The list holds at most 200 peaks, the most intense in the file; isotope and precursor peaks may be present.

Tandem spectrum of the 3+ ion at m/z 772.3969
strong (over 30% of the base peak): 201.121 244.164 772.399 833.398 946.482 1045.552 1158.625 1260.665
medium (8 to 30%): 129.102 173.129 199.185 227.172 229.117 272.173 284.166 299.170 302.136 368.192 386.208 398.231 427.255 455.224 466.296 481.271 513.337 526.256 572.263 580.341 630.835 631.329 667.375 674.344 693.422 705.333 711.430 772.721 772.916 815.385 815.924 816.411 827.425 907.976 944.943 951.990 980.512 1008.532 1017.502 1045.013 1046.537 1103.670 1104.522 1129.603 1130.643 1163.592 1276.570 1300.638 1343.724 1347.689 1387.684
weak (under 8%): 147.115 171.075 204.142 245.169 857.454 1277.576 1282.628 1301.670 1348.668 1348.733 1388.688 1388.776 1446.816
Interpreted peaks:
* 129.10 = y1-H2O
* 147.12 = y1
* 201.12 = a2
* 229.12 = b2
* 244.16 = y2
* 245.17 = y2 isotope
* 299.17 = internal LAGG
* 572.26 = b7
* 630.84 = y11++
* 674.34 = y12++
* 772.40 = parent+++
* 815.92 = y15++
* 907.98 = y17++
* 1008.53 = y20++
* 1163.59 = y10
* 1260.67 = y11
* 1347.69 = y12
Top hit: DLAGGSALSPVSPPQEVHTLDPK
Chance of being right: 90%
Competing matches: none close
PTMs: none; Elemental formula: C101H163N27O35; Theoretical neutral mass: 2314.1805 Da; Explained intensity: 32%; Cleavages seen: 10 of 22; Neutral mass: 2314.169 Da; Order taken from the database: D1-L2, G4-S6, S9-V11, P14-D21

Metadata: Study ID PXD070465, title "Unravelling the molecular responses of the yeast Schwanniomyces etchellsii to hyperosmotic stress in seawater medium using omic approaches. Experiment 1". Sample conditions: organism: Schwanniomyces etchellsii; strain: CECT 11406; material: yeast cells. enzyme=trypsin. MS instrument: TripleTOF 6600+.